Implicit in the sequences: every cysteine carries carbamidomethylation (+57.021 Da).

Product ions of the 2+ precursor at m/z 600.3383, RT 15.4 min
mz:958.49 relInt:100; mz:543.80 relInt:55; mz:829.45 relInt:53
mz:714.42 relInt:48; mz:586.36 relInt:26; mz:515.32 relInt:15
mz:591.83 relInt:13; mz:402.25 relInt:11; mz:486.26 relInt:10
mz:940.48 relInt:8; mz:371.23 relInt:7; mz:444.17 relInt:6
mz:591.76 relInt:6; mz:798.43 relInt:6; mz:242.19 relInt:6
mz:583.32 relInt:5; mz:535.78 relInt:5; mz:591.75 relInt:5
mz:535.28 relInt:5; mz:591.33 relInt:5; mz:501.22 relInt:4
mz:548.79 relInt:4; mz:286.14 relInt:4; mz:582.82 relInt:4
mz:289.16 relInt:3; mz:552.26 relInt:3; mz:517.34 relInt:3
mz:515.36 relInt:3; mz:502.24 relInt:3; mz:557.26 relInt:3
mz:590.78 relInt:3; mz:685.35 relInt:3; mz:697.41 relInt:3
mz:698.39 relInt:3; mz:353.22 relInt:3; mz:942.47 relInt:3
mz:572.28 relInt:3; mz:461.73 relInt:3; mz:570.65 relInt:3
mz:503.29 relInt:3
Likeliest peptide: LKEDQAIINR (firm)
Modifications: none
Theoretical neutral mass: 1198.6670 Da
Error: -4.1 ppm
Intensity explained: 85%
Bond coverage: 8 of 9
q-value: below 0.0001
Residues the ladder does not order: N9-R10
Labelled peaks: 242.19 [b2], 289.16 [y2], 353.22 [b3-H2O], 371.23 [b3], 402.25 [y3], 444.17 [internal-EDQA], 486.26 [b4], 515.32 [y4], 535.28 [y9-NH3²⁺], 535.78 [y9-NH3²⁺+i], 543.80 [y9²⁺], 586.36 [y5], 591.33 [precursor-H2O²⁺], 591.83 [precursor-NH3²⁺], 685.35 [b6], 697.41 [y6-NH3], 714.42 [y6], 798.43 [b7], 829.45 [y7], 940.48 [y8-H2O], 958.49 [y8]

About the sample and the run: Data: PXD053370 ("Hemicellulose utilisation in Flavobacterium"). The sample was obtained from Flavobacterium sp. F52. Sample details: strain: DSM2064 (UW101); material: whole cells; medium: minimal A medium with glucose. The enzyme used for digestion was trypsin. The data come from Orbitrap Fusion.